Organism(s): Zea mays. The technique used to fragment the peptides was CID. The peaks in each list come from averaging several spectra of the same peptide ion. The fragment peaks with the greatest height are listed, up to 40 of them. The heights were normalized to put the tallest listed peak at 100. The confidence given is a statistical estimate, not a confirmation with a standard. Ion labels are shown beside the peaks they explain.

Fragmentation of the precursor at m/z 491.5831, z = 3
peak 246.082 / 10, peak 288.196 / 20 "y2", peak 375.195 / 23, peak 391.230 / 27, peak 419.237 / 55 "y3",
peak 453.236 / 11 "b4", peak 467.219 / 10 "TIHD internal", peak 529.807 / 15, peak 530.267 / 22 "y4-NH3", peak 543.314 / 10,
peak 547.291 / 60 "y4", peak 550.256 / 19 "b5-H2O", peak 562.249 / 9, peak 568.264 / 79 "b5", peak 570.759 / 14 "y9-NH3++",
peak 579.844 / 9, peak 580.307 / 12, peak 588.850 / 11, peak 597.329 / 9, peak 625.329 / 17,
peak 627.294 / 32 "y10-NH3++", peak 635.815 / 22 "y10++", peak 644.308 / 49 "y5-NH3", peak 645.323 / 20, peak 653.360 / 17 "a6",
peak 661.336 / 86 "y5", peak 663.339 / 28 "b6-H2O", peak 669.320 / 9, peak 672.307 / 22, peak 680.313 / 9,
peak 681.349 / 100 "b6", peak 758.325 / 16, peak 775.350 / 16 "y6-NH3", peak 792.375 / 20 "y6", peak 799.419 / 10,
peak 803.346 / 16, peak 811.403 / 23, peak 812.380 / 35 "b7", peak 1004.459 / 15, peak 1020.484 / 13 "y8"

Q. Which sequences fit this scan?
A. TTIHDIMNQMIR (confidence 0.99)